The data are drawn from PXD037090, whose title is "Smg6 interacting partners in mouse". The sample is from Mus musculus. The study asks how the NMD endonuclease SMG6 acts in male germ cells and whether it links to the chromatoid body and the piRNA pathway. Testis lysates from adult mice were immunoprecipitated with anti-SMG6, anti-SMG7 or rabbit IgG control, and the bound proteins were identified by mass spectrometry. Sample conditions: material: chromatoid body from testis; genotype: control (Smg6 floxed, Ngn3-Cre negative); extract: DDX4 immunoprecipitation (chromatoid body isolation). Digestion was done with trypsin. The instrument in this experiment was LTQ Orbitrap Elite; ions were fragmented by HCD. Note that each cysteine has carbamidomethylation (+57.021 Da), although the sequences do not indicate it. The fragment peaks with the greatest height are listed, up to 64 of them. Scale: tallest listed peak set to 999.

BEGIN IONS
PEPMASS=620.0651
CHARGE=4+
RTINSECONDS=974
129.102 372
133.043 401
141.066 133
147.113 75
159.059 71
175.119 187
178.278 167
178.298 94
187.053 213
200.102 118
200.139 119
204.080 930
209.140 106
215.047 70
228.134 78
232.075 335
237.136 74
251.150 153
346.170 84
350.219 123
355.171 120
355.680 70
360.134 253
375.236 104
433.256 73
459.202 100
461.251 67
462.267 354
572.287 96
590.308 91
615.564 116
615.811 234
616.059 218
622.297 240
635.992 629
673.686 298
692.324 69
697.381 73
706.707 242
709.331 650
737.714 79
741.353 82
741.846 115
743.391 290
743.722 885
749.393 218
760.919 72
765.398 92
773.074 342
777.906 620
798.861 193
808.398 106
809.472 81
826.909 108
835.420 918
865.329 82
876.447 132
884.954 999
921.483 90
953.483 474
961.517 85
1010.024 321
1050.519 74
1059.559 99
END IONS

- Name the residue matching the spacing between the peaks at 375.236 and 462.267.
  Taking the difference yields 87.031, in agreement with serine (S), residue mass 87.032.

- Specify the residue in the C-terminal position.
  It is arginine (R).

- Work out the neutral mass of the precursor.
  Taking the proton mass 1.00728 off the m/z and then multiplying by 4 gives 2476.231 Da.

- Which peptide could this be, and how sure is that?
  CAQVLHVDYGRKELVSCSSLR (99%)

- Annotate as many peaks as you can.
  175.119 [y1 +R], 375.236 [y3 +SL], 462.267 [y4 +S], 622.297 [y5 +C], 921.483 [y8 +LVS], 1050.519 [y9 +E], 777.906 [y13++], 953.483 [y16++ +HVD], 635.992 [y16+++], 1010.024 [y17++ +L], 673.686 [y17+++], 1059.559 [y18++ +V], 706.707 [y18+++], 749.393 [y19+++ +Q], 773.074 [y20+++ +A], 232.075 [b2 +CA], 360.134 [b3 +Q], 459.202 [b4 +V], 572.287 [b5 +L], 355.171 [b6++ +H], 835.420 [b14++], 884.954 [b15++ +V], 590.308 [b15+++], 692.324 [b6-NH3], 346.170 [b6-H2O++], 826.909 [b14-NH3++], 876.447 [b15-NH3++], 133.043 [a1], 204.080 [a2], 615.564 [precursor-H2O++++], 615.811 [precursor-NH3++++], 200.102 [internal-AQ], 200.139 [internal-QV-CO], 209.140 [internal-HV-CO], 228.134 [internal-QV], 237.136 [internal-HV], 251.150 [internal-LH], 350.219 [internal-VLH], 616.059 [precursor-NH3++++ M+1]

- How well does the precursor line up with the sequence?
  -0.1 ppm, based on a calculated m/z of 620.0652.

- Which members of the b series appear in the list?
  b2, b3, b4, b5, b6, b14 and b15.

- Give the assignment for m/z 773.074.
  The peak at m/z 773.074 is assigned to y20+++, which represents the last 20 residues (AQVLHVDYGRKELVSCSSLR), charge 3+.